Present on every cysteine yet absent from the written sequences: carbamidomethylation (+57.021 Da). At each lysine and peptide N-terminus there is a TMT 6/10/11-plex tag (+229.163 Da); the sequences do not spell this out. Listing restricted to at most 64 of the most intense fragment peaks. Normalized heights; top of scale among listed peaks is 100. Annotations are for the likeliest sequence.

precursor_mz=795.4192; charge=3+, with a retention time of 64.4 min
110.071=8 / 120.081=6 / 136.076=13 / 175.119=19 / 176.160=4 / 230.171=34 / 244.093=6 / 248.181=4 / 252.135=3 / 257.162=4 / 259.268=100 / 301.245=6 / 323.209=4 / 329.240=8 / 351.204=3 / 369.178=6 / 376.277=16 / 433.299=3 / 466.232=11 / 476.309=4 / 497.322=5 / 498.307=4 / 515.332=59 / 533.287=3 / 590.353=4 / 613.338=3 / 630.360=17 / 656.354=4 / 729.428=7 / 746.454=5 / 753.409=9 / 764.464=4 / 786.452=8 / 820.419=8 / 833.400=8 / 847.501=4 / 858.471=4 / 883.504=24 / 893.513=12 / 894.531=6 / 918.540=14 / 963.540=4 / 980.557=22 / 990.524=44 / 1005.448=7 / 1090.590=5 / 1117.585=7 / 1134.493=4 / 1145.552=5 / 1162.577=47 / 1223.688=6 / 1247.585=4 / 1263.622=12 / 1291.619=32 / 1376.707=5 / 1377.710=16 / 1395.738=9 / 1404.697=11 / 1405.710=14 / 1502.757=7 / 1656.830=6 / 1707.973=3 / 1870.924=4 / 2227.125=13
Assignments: 120.081 = immonium F | 175.119 = y1 | 230.171 = intact tag | 244.093 = int(N[Deamidated]Q) | 252.135 = int(PPG) | 257.162 = y2-NH3 | 301.245 = a1 | 329.240 = b1 | 351.204 = int(PPGV) | 369.178 = int(PGVN[Deamidated]) | 466.232 = int(PPGVN[Deamidated]) | 476.309 = b2 | 497.322 = y4-H2O | 498.307 = y4-NH3 | 515.332 = y4 | 590.353 = b3 | 613.338 = y5-NH3 | 630.360 = y5 | 729.428 = y6 | 746.454 = b4 | 786.452 = y7 | 858.471 = b5-NH3 | 883.504 = y8 | 980.557 = y9 | 990.524 = b6 | 1145.552 = b8-NH3 | 1162.577 = b8 | 1263.622 = a9 | 1291.619 = b9 | 1376.707 = a10 | 1377.710 = y13-NH3 | 1404.697 = b10 | 1405.710 = b10 isotope
Ranking:
- VFNREDGDELPPGVN[Deamidated]QLVR (prob. 99%)
Modified residues: deamidation on N15; Chemical formula: C101[13C]4H167N28[15N]O34; Precursor error: +1.0 ppm; Cleavages seen: 14 of 18; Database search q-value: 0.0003; Residues whose order the peaks leave open: E5-D6, G7-D8, Q16-V18

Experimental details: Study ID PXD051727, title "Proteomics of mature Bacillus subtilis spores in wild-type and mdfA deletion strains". Species of origin: Bacillus subtilis PY79. Sample conditions: strain: PY79; material: mature spores; extract: high pH reversed-phase peptide fraction; fraction: 2. The peptides result from digestion with trypsin. Instrument of acquisition: Orbitrap Fusion.